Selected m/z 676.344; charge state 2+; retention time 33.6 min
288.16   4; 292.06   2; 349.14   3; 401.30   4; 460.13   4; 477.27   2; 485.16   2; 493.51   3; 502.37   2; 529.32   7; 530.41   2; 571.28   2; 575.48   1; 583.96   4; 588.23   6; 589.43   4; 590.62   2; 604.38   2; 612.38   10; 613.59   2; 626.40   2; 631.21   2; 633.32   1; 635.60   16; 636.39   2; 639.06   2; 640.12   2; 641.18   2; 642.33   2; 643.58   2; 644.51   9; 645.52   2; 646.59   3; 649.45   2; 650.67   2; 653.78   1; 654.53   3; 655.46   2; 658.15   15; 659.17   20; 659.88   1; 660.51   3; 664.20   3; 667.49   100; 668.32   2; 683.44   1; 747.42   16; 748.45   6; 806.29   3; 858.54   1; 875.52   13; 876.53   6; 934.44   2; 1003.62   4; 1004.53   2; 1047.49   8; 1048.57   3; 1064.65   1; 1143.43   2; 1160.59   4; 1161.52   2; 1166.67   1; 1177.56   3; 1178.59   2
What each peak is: 288.16: y2 +IR | 401.30: y3 +L | 529.32: y4 +Q | 747.42: y6 +AM[Oxidation] | 875.52: y7 +Q | 1003.62: y8 +Q | 502.37: y8 2+ | 583.96: y9 2+ +Y | 612.38: y10 2+ +G | 349.14: b3 +QGY | 477.27: b4 +Q | 1177.56: b10 | 460.13: b4-NH3 | 588.23: b5-NH3 | 658.15: b6-H2O | 806.29: b7-NH3 | 934.44: b8-NH3 | 1047.49: b9-NH3 | 1160.59: b10-NH3 | 667.49: precursor-H2O 2+ | 530.41: y4 isotope | 748.45: y6 isotope | 876.53: y7 isotope | 1004.53: y8 isotope | 1048.57: b9-NH3 isotope | 1161.52: b10-NH3 isotope | 1178.59: b10 isotope
Candidates, best first: {"QGYQQAM[Oxidation]QLIR": "near certain, 99%"}
Calculated mass: 1350.6714 Da
Share of listed intensity explained: 68%
Measured neutral mass: 1350.673 Da

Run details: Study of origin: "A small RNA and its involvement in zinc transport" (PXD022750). Derived from Haloferax volcanii. Recorded for this sample: strain: H66; genotype: wild type; material: cells; extract: cytosolic fraction; medium: Hv-Ca medium with uracil; time: exponential phase (OD650 0.6-0.74). Digestion: trypsin. For these measurements the instrument was LTQ Orbitrap Velos and fragmentation was done by CID. Expect fragment mass errors of up to 0.5 m/z.